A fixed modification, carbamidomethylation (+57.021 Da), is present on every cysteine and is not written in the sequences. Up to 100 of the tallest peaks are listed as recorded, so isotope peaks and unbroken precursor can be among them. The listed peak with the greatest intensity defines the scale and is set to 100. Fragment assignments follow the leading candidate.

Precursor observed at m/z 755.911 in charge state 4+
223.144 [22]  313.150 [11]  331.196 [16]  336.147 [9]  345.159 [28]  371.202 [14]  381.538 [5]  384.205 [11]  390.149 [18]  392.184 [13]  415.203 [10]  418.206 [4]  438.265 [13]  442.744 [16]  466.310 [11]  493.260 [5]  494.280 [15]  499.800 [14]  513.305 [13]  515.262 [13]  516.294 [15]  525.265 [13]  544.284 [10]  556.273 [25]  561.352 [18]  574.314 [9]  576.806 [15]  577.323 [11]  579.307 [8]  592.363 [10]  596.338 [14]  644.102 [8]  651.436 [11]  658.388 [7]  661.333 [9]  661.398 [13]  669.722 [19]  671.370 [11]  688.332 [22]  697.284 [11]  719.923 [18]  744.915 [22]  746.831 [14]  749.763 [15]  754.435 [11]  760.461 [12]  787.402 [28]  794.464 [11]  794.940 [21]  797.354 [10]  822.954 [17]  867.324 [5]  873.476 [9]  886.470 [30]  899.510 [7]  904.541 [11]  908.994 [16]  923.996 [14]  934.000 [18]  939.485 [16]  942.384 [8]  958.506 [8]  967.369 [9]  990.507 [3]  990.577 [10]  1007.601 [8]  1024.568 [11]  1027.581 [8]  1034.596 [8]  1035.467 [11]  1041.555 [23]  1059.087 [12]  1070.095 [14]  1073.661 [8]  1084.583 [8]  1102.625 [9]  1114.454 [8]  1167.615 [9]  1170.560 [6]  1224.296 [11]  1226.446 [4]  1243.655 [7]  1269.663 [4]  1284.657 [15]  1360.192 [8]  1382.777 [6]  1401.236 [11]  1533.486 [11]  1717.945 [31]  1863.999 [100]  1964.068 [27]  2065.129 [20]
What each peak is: b(6) = 544.284, y(10)-NH3++ = 577.323, b(13)++ = 579.307, b(8) = 688.332, b(9) = 787.402, y(7) = 794.464, y(14)++ = 794.940, b(10) = 886.470, y(17)-NH3++ = 923.996, b(11)-H2O = 939.485, y(20)-H2O++ = 1059.087, y(17) = 1863.999
Peptide matches: {"GGRSSVSGVVATVFGATGFLGRYVVNHLGR": "possible"}

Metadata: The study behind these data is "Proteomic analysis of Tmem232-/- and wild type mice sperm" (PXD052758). organism=Mus musculus. Recorded for this sample: material: sperm from caudal epididymis; time: 8 weeks old; multiplexed genotypes: Tmem232 knockout and wild type. The digest was prepared with trypsin. Recorded on timsTOF Pro. Fragment m/z values are singly charged equivalents where a charge could be assigned, and as recorded otherwise.